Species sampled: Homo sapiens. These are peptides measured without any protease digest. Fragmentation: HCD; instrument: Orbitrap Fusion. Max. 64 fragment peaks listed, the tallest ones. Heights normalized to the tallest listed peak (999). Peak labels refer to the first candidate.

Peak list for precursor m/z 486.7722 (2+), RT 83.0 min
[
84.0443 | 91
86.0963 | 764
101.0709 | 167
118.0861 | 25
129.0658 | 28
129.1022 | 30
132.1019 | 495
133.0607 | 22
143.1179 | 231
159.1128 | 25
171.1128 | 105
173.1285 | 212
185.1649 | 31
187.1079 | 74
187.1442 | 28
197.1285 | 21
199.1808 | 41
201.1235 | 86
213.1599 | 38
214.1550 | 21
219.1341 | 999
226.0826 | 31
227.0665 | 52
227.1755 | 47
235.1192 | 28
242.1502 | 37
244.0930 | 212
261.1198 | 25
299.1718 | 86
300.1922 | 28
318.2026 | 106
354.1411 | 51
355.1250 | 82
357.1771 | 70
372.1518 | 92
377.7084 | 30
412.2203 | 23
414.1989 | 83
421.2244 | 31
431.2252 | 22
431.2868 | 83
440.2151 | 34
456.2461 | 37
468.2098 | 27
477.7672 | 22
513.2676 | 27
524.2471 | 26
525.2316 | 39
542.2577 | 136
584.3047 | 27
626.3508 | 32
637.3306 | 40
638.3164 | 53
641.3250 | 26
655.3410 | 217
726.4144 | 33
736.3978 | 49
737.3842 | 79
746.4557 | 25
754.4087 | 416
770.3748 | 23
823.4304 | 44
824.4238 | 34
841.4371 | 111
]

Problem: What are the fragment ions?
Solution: 84.0443 is Imm-Q-NH3, 86.0963 is Imm-L/I, 101.0709 is Imm-Q, 132.1019 is y1, 143.1179 is a2, 159.1128 is internal VS-CO, 171.1128 is b2, 185.1649 is internal IV-CO, 187.1079 is internal VS, 201.1235 is y2-H2O, 213.1599 is internal IV, 214.1550 is internal LQ-CO, 219.1341 is y2, 242.1502 is internal LQ, 244.0930 is internal QD, 299.1718 is b3, 300.1922 is y3-H2O, 318.2026 is y3, 357.1771 is internal LQD, 372.1518 is internal QDQ, 414.1989 is b4, 431.2868 is y4, 456.2461 is internal DQIV, 477.7672 is parent-H2O++, 524.2471 is b5-H2O, 525.2316 is b5-NH3, 542.2577 is b5, 637.3306 is b6-H2O, 638.3164 is b6-NH3, 655.3410 is b6, 726.4144 is a7, 736.3978 is b7-H2O, 737.3842 is b7-NH3, 754.4087 is b7, 823.4304 is b8-H2O, 841.4371 is b8

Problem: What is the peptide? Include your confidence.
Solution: GLQDQIVSL (prob. 99%)

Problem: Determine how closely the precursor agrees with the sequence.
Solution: By calculation the m/z is 486.7717, which means an error of +1.1 ppm.

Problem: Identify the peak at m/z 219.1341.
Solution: The peak at m/z 219.1341 is assigned to y2, which represents the last 2 residues (SL), charge 1+.